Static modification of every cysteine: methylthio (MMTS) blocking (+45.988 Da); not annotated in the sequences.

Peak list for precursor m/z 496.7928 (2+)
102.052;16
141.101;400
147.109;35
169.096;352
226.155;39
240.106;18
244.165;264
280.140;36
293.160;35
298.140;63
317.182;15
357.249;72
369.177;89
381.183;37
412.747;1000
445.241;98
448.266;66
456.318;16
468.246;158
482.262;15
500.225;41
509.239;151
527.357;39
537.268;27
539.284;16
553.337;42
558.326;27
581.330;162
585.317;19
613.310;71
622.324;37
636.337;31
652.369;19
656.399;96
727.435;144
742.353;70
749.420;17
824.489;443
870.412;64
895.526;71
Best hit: PAPAEAVLPK (99%)
Mods: none; Calculated monoisotopic mass: 991.5702 Da; Intensity explained: 80%; Bonds covered: 8 of 9; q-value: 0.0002; Order not fixed by the main ion series: P9-K10
Peak assignments: 244.165 y2+ +PK, 357.249 y3+ +L, 456.318 y4+ +V, 527.357 y5+ +A, 656.399 y6+ +E, 727.435 y7+ +A, 824.489 y8+ +P, 412.747 y8++, 895.526 y9+ +A, 448.266 y9++, 169.096 b2+ +PA, 537.268 b6+, 636.337 b7+ +V, 749.420 b8+ +L, 226.155 y2-H2O+, 141.101 a2+, 298.140 int PAE, 369.177 int APAE, 468.246 int PAEAV, 581.330 int PAEAVL

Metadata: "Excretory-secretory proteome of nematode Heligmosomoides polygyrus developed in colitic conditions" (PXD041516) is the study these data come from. Sample organism: Heligmosomoides polygyrus bakeri. enzyme=trypsin. Recorded on LTQ Orbitrap Elite.